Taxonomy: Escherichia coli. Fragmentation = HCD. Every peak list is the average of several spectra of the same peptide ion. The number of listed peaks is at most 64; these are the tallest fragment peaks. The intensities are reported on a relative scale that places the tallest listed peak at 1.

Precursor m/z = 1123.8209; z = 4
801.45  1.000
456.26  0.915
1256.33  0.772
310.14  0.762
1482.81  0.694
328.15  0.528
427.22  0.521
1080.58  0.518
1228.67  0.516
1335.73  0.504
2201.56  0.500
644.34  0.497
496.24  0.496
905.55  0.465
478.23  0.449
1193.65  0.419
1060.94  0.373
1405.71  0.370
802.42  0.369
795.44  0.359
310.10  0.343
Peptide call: RLADPLEVGELAAFLASDESSYLTGTQNVIDGGSTLPETVSVGI (0.60); something unlisted (0.40)
Peaks accounted for: 310.14 (int PET-H2O) | 328.15 (int PET) | 427.22 (int PETV) | 456.26 (b4) | 795.44 (b7) | 801.45 (y8) | 1080.58 (b10) | 1193.65 (b11) | 1335.73 (b13) | 1482.81 (b14)